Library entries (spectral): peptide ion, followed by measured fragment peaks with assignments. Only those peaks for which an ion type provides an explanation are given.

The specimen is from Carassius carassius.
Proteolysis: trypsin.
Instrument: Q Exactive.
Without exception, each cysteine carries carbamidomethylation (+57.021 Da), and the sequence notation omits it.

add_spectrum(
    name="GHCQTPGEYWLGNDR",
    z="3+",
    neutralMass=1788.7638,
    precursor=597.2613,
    peak_list=[(159.091,32,"imm. W"),(175.118,19,"y(1)"),(195.087,5,"b(2)"),(284.125,6,"internal PGE"),(404.185,5,"y(3)"),(461.209,100,"y(4)"),(566.207,7,"b(5)-H2O"),(574.293,73,"y(5)"),(584.222,20,"b(5)"),(760.378,39,"y(6)"),(867.338,11,"b(8)"),(923.432,7,"y(7)"),(1030.398,40,"b(9)")]
)
Confidence: high

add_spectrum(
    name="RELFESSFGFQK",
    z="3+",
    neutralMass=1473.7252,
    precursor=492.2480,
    peak_list=[(258.145,9,"y(2)-NH3"),(286.148,12,"b(2)"),(371.240,10,"a(3)"),(399.233,60,"b(3)"),(479.262,64,"y(4)"),(518.309,24,"a(4)"),(546.301,100,"b(4)"),(626.332,31,"y(5)"),(675.348,30,"b(5)"),(762.364,20,"b(6)")]
)
Confidence: high